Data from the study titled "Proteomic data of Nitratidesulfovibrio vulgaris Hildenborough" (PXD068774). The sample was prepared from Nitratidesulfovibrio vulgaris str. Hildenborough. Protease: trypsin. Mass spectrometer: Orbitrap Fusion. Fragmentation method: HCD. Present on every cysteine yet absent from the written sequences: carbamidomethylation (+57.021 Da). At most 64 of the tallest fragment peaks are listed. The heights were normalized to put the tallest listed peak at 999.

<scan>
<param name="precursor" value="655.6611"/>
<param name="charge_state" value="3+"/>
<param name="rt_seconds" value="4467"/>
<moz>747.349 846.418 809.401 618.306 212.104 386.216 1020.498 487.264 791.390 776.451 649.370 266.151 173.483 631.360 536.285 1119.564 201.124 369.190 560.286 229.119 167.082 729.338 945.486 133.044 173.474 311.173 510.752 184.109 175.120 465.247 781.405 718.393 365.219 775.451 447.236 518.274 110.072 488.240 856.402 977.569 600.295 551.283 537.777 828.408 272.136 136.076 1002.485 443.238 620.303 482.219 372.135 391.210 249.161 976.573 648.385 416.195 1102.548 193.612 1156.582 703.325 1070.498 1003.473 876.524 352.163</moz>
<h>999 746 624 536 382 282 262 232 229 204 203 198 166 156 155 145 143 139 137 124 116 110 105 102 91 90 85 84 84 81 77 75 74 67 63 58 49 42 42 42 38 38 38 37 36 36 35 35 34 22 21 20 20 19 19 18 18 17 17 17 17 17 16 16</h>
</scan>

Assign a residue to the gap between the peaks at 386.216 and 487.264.
They sit 101.048 apart, and that matches threonine (T) (residue mass 101.048).

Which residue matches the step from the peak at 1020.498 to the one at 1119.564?
The gap comes to 99.066. The residue that fits is valine (V), residue mass 99.068.

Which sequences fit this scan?
#1 EVVHALCPNVVEMTPNR - high, 99%

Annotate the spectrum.
175.12 -> y1; 386.22 -> y3; 193.61 -> y3++; 487.26 -> y4; 618.31 -> y5; 747.35 -> y6; 846.42 -> y7; 945.49 -> y8; 1156.58 -> y10; 229.12 -> b2; 465.25 -> b4; 536.29 -> b5; 649.37 -> b6; 809.40 -> b7; 1020.50 -> b9; 510.75 -> b9++; 1119.56 -> b10; 560.29 -> b10++; 272.14 -> y2-NH3; 369.19 -> y3-NH3; 600.30 -> y5-H2O; 729.34 -> y6-H2O; 828.41 -> y7-H2O; 447.24 -> b4-H2O; 518.27 -> b5-H2O; 631.36 -> b6-H2O; 791.39 -> b7-H2O; 1002.49 -> b9-H2O; 1003.47 -> b9-NH3; 1102.55 -> b10-NH3; 551.28 -> b10-H2O++; 201.12 -> a2; 781.41 -> a7; 184.11 -> internal PN-CO; 212.10 -> internal PN; 311.17 -> internal PNV; 372.14 -> internal CPN; 482.22 -> internal HALC; 110.07 -> imm(H); 133.04 -> imm(C(cam))

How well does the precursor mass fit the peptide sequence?
Referenced to the computed m/z of 655.6609, the error is +0.3 ppm.

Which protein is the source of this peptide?
Ferredoxin, 4Fe-4S, putative (DVU_0264, Q72FF0), residues 340 to 356.